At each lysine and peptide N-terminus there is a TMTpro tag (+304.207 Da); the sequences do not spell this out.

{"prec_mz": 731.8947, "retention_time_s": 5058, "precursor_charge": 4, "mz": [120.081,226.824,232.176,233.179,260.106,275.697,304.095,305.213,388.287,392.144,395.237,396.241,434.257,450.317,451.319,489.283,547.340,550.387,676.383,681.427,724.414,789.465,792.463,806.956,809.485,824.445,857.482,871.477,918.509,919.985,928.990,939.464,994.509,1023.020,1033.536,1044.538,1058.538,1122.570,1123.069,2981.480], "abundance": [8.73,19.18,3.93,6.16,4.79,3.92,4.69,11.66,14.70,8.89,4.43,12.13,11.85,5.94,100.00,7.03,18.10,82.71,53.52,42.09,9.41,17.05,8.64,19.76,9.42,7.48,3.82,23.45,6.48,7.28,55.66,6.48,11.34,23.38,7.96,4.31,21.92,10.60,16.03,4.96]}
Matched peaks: y1 (451.319) | y2 (550.387) | y2 2+ (275.697) | y3 (681.427) | y4 (809.485) | b1 (434.257) | b2 (547.340) | b3 (676.383) | b4 (789.465) | b5 (918.509) | b6 (1033.536) | b8 2+ (806.956) | b9 2+ (871.477) | b10 2+ (928.990) | b11 2+ (994.509) | b12 2+ (1023.020) | b13 2+ (1058.538) | b14 2+ (1122.570) | y4-NH3 (792.463) | b7-H2O 2+ (724.414) | b10-H2O 2+ (919.985) | QM internal (260.106) | N[Deamidated]MG internal (304.095) | FEN[Deamidated] internal (392.144) | EDKF internal (824.445) | imm F (120.081) | tag ion (305.213) | b14 2+ isotope (1123.069)
Assignment: EIELEDKFEN[Deamidated]MGAQMVK
How sure: near certain
Chemical formula: C110[13C]21H213N23[15N]6O40S2 | Mass error: +0.1 ppm | Order not shown by the fragments: K7-F8

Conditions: The proteins were cleaved with trypsin. Analysis was carried out on Orbitrap Fusion Lumos.